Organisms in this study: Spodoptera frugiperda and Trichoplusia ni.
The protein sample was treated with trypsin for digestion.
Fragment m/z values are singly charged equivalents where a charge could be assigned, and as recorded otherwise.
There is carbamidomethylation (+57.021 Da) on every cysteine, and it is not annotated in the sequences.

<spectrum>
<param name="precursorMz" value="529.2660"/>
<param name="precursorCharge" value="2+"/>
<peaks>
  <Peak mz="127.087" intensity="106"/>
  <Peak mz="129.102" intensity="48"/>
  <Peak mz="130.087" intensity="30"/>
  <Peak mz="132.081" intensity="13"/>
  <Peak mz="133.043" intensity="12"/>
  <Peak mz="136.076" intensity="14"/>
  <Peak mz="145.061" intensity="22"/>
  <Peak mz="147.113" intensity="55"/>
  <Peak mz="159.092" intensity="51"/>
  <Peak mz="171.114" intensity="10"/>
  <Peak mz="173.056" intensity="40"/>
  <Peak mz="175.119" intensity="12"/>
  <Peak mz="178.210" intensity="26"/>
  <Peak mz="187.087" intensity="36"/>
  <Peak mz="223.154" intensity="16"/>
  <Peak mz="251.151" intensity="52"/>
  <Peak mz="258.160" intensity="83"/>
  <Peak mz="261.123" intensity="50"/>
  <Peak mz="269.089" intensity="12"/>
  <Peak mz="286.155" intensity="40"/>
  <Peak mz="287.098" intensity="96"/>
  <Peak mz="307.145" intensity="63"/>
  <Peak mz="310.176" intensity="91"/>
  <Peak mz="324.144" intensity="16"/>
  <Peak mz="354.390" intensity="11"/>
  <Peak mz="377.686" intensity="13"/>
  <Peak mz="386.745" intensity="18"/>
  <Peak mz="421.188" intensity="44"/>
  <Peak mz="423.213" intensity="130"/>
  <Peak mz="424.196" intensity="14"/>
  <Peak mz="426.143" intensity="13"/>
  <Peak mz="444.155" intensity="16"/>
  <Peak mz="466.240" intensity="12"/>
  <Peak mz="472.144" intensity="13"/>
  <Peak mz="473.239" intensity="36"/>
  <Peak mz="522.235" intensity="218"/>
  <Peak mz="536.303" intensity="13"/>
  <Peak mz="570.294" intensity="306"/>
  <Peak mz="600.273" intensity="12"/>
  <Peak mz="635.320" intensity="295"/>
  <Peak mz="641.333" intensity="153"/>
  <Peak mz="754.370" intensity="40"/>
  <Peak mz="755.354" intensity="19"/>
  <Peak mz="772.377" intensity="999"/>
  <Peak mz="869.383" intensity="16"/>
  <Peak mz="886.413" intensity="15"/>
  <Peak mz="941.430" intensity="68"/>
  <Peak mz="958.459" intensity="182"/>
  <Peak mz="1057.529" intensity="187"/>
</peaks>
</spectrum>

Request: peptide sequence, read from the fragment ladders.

For precursor m/z 529.2660 and charge 2+: neutral mass 1056.517 Da.

y series, read from the C-terminus, starting from water plus a proton (19.018):
y1 147.113: +128.095 = K
y2 307.145: +160.032 = C(+57.02)
y3 421.188: +114.043 = N
y4 522.235: +101.047 = T
y5 635.320: +113.085 = L/I
y6 772.377: +137.057 = H
y7 958.459: +186.082 = W
Gap from the last y ion to MH+: 99.07 = V

The b series goes from the N-terminus, and its starting value is a proton (1.007):
b2 286.155: +285.148 = maybe E + R, or V + W; order not shown
b3 423.213: +137.058 = H
b4 536.303: +113.090 = L/I

It matches VWHLTNCK, which is 1056.517 Da by calculation. Telling L from I takes more than these masses.

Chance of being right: 0.99
Fragment annotation: 129.102 = y1-H2O | 130.087 = y1-NH3 | 133.043 = imm(C(cam)) | 147.113 = y1 | 159.092 = imm(W) | 223.154 = internal-HL-CO | 251.151 = internal-HL | 258.160 = a2 | 286.155 = b2 | 307.145 = y2 | 310.176 = b5-H2O++ | 324.144 = internal-WH | 377.686 = y6-H2O++ | 421.188 = y3 | 423.213 = b3 | 466.240 = internal-HLTN | 522.235 = y4 | 536.303 = b4 | 635.320 = y5 | 754.370 = y6-H2O | 755.354 = y6-NH3 | 772.377 = y6 | 941.430 = y7-NH3 | 958.459 = y7 | 1057.529 = precursor